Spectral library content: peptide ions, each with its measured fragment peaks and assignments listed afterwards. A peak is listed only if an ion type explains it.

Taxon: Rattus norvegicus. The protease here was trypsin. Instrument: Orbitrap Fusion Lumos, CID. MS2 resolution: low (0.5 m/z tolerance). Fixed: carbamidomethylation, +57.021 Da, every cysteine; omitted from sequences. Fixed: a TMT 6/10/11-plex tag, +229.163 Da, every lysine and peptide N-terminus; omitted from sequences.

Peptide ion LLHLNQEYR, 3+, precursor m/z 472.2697
297.21, int 95 = b3²⁺
338.15, int 80 = y2
353.86, int 19 = b4²⁺
355.38, int 7 = y5²⁺
410.88, int 38 = b5²⁺
411.61, int 29 = y6²⁺
456.27, int 56 = b2
465.86, int 23 = b6-H2O²⁺
539.36, int 100 = b7²⁺
565.31, int 9 = a3
575.45, int 8 = b3-H2O
593.35, int 98 = b3
594.43, int 21 = b3 iso1
595.27, int 32 = y4
692.28, int 15 = y5-NH3
706.52, int 10 = b4
709.30, int 77 = y5
710.21, int 15 = y5 iso1
822.34, int 28 = y6
823.41, int 7 = y6 iso1
Match confidence: almost certain, 99%

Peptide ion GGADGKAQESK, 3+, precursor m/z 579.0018
376.24, int 27 = y1
377.15, int 3 = y1 iso1
415.28, int 3 = b3
463.31, int 13 = y2
472.90, int 10 = b6²⁺
508.40, int 8 = b7²⁺
530.22, int 53 = b4
531.15, int 9 = b4 iso1
573.13, int 17 = parent-H2O³⁺
592.31, int 4 = y3
603.49, int 100 = y7²⁺
636.88, int 19 = b9²⁺
720.38, int 5 = y4
725.05, int 4 = y10²⁺
Match confidence: almost certain, 99%

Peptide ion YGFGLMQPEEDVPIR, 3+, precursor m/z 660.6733
385.24, int 33 = y3
386.23, int 5 = y3 iso1
449.82, int 33 = b6²⁺
478.00, int 100 = y8²⁺
484.31, int 8 = y4
513.91, int 13 = b7²⁺
541.95, int 26 = y9²⁺
599.55, int 33 = y5
600.47, int 10 = y5 iso1
607.58, int 10 = y10²⁺
728.34, int 5 = y6
748.98, int 19 = b11²⁺
767.41, int 62 = b5
768.36, int 22 = b5 iso1
798.59, int 38 = b12²⁺
898.61, int 29 = b6
899.45, int 8 = b6 iso1
954.52, int 69 = y8
955.46, int 33 = y8 iso1
1026.53, int 54 = b7
1027.50, int 24 = b7 iso1
Match confidence: almost certain, 99%

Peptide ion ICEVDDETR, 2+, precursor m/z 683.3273
259.13, int 3 = y2-NH3
276.17, int 56 = y2
315.32, int 5 = a1
343.27, int 9 = b1
387.12, int 5 = y3-H2O
405.22, int 34 = y3
502.26, int 16 = y4-H2O
520.25, int 76 = y4
521.14, int 4 = y4 iso1
632.33, int 18 = b3
635.24, int 3 = y5
674.28, int 36 = parent-H2O²⁺
731.48, int 13 = b4
734.37, int 14 = y6
846.42, int 100 = b5
847.23, int 5 = b5 iso1
863.36, int 5 = y7
961.46, int 90 = b6
962.45, int 3 = b6 iso1
1006.32, int 3 = y8-NH3
1023.37, int 26 = y8
1062.47, int 6 = a7
1090.49, int 87 = b7
1191.53, int 12 = b8
Match confidence: almost certain, 99%